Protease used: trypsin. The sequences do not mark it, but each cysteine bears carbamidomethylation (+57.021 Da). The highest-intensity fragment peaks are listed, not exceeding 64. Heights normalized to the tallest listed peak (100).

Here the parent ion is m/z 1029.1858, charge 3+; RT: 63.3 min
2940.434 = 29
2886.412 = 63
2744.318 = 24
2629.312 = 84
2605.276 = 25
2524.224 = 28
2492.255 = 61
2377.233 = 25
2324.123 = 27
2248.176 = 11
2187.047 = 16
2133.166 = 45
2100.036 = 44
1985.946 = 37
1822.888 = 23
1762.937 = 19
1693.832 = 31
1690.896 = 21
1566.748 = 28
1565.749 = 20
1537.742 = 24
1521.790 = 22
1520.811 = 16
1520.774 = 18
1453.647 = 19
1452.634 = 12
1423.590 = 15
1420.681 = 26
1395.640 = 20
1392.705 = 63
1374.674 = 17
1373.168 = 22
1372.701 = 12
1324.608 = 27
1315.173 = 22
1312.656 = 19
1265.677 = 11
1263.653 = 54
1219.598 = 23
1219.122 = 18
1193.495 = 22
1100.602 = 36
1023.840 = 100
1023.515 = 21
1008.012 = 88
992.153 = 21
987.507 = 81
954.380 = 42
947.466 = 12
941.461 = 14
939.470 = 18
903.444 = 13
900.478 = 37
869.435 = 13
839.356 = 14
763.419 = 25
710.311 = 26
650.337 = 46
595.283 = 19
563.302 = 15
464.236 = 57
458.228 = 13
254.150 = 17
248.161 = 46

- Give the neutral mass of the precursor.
  (m/z − 1.00728) × 3 = 3084.536 Da.

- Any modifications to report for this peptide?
  Modifications to report: none.

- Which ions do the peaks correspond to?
  248.161 y2, 464.236 y4, 563.302 y5, 650.337 y6, 763.419 y7, 900.478 y8, 987.507 y9, 1100.602 y10, 1263.653 y11, 1392.705 y12, 1520.811 y13, 1690.896 y15, 458.228 b5, 595.283 b6, 710.311 b7, 839.356 b8, 954.380 b9, 1324.608 b12, 1395.640 b13, 1565.749 b15, 1693.832 b16, 1822.888 b17, 1985.946 b18, 1374.674 y12-H2O, 254.150 b3-H2O, 1193.495 b11-H2O, 903.444 b17-NH3^2+, 2605.276 b24-NH3, 1537.742 a15, 1023.515 parent-NH3^3+, 1566.748 b15 isotope

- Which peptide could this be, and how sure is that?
  LSAADHDEDKEIAGLKEYLSHLSVSETK, high, 99%

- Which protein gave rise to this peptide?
  Uncharacterized protein (SMACR_12071, A0A8S8ZY69), residues 1183 to 1210.